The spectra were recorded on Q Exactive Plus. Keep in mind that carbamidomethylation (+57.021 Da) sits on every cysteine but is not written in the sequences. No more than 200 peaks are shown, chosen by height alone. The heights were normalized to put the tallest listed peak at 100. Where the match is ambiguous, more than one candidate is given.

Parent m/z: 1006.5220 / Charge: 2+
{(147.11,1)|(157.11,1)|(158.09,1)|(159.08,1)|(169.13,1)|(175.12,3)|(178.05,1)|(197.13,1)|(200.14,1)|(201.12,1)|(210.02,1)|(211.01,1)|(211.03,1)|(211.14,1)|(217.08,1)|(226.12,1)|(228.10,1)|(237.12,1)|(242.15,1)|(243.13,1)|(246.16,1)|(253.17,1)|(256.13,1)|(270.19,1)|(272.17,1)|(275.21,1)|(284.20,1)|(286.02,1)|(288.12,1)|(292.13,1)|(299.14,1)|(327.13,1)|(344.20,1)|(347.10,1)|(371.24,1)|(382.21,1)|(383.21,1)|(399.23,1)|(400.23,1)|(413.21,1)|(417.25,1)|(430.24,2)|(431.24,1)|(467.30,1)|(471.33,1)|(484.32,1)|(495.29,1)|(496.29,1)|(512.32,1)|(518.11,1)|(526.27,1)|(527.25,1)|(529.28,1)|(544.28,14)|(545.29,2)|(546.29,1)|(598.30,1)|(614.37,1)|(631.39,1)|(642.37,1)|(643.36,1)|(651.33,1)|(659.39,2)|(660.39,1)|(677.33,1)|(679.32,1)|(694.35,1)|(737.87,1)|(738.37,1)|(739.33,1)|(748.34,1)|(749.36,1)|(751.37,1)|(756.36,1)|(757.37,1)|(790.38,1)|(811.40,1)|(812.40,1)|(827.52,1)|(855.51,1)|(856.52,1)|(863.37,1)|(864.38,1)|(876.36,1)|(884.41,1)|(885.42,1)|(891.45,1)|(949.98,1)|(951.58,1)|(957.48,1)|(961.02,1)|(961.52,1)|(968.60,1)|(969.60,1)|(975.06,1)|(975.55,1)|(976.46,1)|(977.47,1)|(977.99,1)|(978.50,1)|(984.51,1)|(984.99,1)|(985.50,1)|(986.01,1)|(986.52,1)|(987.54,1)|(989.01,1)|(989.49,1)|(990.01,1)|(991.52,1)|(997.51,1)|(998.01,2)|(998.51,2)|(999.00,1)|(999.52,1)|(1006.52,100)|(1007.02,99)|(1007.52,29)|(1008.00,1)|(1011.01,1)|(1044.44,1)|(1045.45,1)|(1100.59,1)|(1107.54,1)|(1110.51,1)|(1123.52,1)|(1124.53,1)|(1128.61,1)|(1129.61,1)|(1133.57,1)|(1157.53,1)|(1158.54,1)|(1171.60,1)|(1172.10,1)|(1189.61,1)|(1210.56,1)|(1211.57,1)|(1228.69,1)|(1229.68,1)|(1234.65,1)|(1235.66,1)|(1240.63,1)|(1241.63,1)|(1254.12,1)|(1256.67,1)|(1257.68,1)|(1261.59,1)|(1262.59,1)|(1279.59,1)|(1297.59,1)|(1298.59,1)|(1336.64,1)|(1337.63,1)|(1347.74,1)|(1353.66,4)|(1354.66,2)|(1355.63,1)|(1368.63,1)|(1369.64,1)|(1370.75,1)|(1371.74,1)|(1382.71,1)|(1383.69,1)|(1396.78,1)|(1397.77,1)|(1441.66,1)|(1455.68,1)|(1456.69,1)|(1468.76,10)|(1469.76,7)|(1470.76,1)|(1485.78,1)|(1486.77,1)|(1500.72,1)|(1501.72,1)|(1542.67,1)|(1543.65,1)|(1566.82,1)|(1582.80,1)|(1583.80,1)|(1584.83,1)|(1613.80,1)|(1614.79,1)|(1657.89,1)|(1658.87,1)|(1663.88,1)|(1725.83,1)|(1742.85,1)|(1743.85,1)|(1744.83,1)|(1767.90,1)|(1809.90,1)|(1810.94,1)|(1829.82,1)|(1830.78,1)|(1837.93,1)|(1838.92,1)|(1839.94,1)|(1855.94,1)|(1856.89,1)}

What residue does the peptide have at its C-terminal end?
R, arginine.

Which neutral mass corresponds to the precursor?
2011.029 Da. Working: subtract the proton mass 1.00728 from the m/z, then multiply by 2.

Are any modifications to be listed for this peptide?
The answer is no.

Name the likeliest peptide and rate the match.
{"LRELFPVLCQPDNPSAR": "very strong"}

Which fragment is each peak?
157.11 → y1-H2O
158.09 → y1-NH3
159.08 → internal SA
169.13 → internal PV-CO
175.12 → y1
197.13 → internal PV
226.12 → internal QP
243.13 → internal EL
246.16 → y2
253.17 → b2-NH3
256.13 → internal PSA
270.19 → b2
299.14 → internal NPS
327.13 → internal PDN
344.20 → internal FPV
371.24 → a3
382.21 → b3-NH3
383.21 → b3-NH3 isotope
399.23 → b3
400.23 → b3 isotope
413.21 → y4-NH3
430.24 → y4
431.24 → y4 isotope
484.32 → a4
495.29 → b4-NH3
496.29 → b4-NH3 isotope
512.32 → b4
526.27 → y5-H2O
527.25 → y5-NH3
544.28 → y5
545.29 → y5 isotope
546.29 → y5 2nd isotope
598.30 → internal PVLCQ
631.39 → a5
659.39 → b5
660.39 → b5 isotope
677.33 → y12++
739.33 → y7-NH3
756.36 → y7
757.37 → y7 isotope
827.52 → a7
855.51 → b7
856.52 → b7 isotope
884.41 → y8
885.42 → y8 isotope
949.98 → y16++
968.60 → b8
969.60 → b8 isotope
997.51 → precursor-H2O++
998.01 → precursor-NH3++
998.51 → precursor-NH3++ isotope
999.00 → precursor-NH3++ 2nd isotope
999.52 → precursor-NH3++ 3rd isotope
1006.52 → precursor++
1007.02 → precursor++ isotope
1007.52 → precursor++ 2nd isotope
1044.44 → y9
1045.45 → y9 isotope
1128.61 → b9
1129.61 → b9 isotope
1157.53 → y10
1158.54 → y10 isotope
1228.69 → a10
1229.68 → a10 isotope
1256.67 → b10
1257.68 → b10 isotope
1336.64 → y12-NH3
1337.63 → y12-NH3 isotope
1353.66 → y12
1354.66 → y12 isotope
1468.76 → b12
1469.76 → b12 isotope
1470.76 → b12 2nd isotope
1500.72 → y13
1501.72 → y13 isotope
1582.80 → b13
1583.80 → b13 isotope
1584.83 → b13 2nd isotope
1613.80 → y14
1614.79 → y14 isotope
1725.83 → y15-NH3
1742.85 → y15
1743.85 → y15 isotope
1744.83 → y15 2nd isotope
1837.93 → b16
1838.92 → b16 isotope
1839.94 → b16 2nd isotope

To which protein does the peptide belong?
ATP-dependent RNA helicase DHX8 (Dhx8, A2A4P0), residues 115 to 131.

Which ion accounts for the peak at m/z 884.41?
That's y8 at m/z 884.41, in other words the last 8 residues (QPDNPSAR), charge 1+.